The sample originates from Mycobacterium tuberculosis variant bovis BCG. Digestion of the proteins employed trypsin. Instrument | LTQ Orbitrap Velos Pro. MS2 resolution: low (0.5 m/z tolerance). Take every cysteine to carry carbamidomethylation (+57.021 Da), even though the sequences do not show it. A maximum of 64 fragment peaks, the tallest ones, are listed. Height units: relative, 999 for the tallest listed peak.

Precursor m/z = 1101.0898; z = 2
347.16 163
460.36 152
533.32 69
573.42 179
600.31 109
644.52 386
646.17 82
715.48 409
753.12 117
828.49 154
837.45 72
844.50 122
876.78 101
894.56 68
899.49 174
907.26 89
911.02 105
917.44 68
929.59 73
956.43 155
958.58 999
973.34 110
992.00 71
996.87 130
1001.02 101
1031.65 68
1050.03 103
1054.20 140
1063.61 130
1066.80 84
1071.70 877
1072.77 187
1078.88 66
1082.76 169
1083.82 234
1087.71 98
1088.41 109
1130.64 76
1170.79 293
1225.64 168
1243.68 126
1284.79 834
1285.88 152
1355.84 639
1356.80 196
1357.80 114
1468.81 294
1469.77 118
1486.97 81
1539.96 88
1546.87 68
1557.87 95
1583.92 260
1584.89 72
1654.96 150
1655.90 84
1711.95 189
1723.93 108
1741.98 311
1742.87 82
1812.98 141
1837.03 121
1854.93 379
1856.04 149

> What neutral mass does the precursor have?
2200.165 Da, the result of (m/z minus 1.00728) times 2.

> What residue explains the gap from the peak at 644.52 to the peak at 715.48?
Subtraction gives 70.96, which matches the residue mass of alanine (A) (71.04).

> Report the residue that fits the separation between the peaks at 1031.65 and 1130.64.
The spacing comes out at 98.99. That corresponds to valine (V), residue mass 99.07.

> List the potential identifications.
TVGMTGADLANVINEAALLTAR
Probability correct: 99%
Other possibilities: -

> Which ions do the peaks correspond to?
y3: 347.16
y4: 460.36
y5: 573.42
b7-H2O: 600.31
y6: 644.52
y7: 715.48
y8: 844.50
b10-H2O: 899.49
y18++: 907.26
b10: 917.44
y9: 958.58
y20-H2O++: 992.00
y20++: 1001.02
b11: 1031.65
y10: 1071.70
y10 isotope: 1072.77
b12: 1130.64
y11: 1170.79
b13-H2O: 1225.64
b13: 1243.68
y12: 1284.79
y12 isotope: 1285.88
y13: 1355.84
y13 isotope: 1356.80
y14 or b15-H2O: 1468.81
b16: 1557.87
y15: 1583.92
y15 isotope: 1584.89
y16: 1654.96
y16 isotope: 1655.90
y17: 1711.95
b18-H2O: 1723.93
b18: 1741.98
b18 isotope: 1742.87
y18: 1812.98
b19-H2O: 1837.03
b19: 1854.93
b19 isotope: 1856.04

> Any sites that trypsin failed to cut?
None.